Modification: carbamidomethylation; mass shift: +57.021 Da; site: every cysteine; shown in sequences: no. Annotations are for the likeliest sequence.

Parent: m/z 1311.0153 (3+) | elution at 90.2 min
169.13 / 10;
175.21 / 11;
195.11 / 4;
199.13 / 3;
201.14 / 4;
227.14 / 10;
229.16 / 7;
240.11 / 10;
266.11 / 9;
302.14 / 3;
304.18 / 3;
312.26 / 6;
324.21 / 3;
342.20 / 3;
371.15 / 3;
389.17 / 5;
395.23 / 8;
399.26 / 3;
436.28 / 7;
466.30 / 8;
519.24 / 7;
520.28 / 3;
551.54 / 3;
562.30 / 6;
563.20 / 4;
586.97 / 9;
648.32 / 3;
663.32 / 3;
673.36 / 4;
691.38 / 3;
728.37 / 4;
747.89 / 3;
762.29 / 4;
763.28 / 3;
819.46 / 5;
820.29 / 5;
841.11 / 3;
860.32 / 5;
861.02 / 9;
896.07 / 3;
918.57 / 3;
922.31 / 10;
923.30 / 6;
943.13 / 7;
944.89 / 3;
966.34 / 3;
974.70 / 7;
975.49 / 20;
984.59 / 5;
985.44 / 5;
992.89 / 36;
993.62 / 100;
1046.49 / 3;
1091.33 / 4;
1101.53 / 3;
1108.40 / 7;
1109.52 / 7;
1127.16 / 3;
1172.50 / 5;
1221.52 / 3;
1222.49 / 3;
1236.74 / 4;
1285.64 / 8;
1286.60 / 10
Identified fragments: 175.21: y1; 312.26: y2; 399.26: b3; 562.30: y4; 586.97: b10++; 673.36: y5-H2O; 691.38: y5; 819.46: y6; 918.57: y7; 992.89: y17++; 1046.49: y8; 1091.33: y19++; 1101.53: b9; 1285.64: b11
Best match: LERPTFVEEALPEPAAPVPPAPQTFAEQVQEHLHR (99%)
Modified residues: none; Monoisotopic mass: 3930.0064 Da; Explained intensity: 22%; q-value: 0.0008; Protein: Uncharacterized protein (SPN3US_0039, G5DED2); Residues: 76-110

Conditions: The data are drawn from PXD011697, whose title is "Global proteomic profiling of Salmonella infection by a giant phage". The sample is from Salmonella phage SPN3US. The digestion used trypsin. The instrument was Orbitrap Fusion Lumos. Fragments were measured at unit resolution, so match them within 0.5 m/z.